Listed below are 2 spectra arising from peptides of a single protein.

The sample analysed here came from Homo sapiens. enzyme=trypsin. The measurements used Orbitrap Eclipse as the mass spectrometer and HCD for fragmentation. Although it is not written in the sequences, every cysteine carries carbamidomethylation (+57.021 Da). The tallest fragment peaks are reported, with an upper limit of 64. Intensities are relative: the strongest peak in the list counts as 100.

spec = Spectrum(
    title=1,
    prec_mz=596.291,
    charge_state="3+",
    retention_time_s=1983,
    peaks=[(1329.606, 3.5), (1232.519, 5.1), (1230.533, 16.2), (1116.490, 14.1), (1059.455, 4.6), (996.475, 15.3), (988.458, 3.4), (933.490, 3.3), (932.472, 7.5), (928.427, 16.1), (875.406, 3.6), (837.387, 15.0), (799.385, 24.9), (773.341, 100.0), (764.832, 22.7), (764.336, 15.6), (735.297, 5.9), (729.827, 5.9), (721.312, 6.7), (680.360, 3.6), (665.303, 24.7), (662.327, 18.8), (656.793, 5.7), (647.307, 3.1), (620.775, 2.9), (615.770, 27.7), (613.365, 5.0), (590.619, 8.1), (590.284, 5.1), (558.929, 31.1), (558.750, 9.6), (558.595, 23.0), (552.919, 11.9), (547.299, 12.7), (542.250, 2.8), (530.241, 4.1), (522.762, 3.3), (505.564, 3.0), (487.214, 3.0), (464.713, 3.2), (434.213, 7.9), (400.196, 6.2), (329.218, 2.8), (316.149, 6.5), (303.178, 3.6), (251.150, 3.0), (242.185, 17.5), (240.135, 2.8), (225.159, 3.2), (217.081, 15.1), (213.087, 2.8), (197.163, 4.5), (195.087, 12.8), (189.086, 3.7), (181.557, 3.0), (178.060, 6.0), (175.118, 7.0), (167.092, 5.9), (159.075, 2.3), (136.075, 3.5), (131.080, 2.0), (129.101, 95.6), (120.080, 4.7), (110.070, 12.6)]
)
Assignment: LKSEVNGMEHDLMQR 99%
Fragment ions: y1 175.12 | y2 303.18 | y3 434.21 | y4 547.30 | y5 662.33 | y6 799.39 | y6(2+) 400.20 | y7 928.43 | y7(2+) 464.71 | y8 1059.46 | y8(2+) 530.24 | y9 1116.49 | y9(2+) 558.75 | y10 1230.53 | y10(2+) 615.77 | y11 1329.61 | y11(2+) 665.30 | y12(2+) 729.83 | y13(2+) 773.34 | y14(2+) 837.39 | y14(3+) 558.60 | b2 242.19 | b3 329.22 | b11(2+) 620.78 | y11-17(2+) 656.79 | y12-17(2+) 721.31 | y13-18(2+) 764.34 | y13-17(2+) 764.83 | b2-17 225.16 | precursor-18(3+) 590.28 | precursor-17(3+) 590.62 | internal SE-28 189.09 | internal SE 217.08 | internal SEV 316.15 | H immonium 110.07 | y14(3+)+i 558.93

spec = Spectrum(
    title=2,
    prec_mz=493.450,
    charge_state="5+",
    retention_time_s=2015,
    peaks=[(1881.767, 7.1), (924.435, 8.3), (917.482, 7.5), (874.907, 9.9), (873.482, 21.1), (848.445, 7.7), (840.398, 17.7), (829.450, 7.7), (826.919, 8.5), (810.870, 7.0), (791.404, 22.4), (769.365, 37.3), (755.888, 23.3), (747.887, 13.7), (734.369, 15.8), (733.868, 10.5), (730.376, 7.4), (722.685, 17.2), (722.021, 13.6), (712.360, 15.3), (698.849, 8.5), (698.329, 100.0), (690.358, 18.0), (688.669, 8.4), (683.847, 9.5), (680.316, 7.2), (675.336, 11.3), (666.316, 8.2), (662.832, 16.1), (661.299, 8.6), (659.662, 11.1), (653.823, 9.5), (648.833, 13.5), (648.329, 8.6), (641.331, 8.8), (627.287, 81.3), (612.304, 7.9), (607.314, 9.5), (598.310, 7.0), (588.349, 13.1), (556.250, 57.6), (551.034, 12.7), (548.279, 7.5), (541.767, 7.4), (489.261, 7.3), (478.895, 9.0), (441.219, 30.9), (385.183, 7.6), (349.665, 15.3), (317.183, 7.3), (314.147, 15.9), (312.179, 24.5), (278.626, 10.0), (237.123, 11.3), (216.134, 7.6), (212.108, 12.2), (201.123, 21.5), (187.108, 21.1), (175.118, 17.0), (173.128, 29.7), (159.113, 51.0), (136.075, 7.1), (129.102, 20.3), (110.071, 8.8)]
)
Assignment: ISVTSKVQADIHDTQAAAADEHR 99%
Fragment ions: y1 175.12 | y2 312.18 | y3 441.22 | y4 556.25 | y4(2+) 278.63 | y5 627.29 | y5(2+) 314.15 | y6 698.33 | y6(2+) 349.67 | y7 769.37 | y7(2+) 385.18 | y8 840.40 | y12(2+) 661.30 | y13(3+) 478.90 | y15(2+) 810.87 | y16(2+) 874.91 | y17(2+) 924.44 | y20(3+) 722.02 | b2 201.12 | y3-18(2+) 212.11 | y6-18 680.32 | a2 173.13 | internal SV-28 159.11 | internal SV 187.11 | internal SK 216.13 | internal TSK 317.18 | H immonium 110.07

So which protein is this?
TGF-beta-activated kinase 1 and MAP3K7-binding protein 3 (TAB3, Q8N5C8).

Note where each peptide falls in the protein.
LKSEVNGMEHDLMQR (543-557), ISVTSKVQADIHDTQAAAADEHR (644-666).

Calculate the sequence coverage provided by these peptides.
38 of 712 amino acid residues (5%).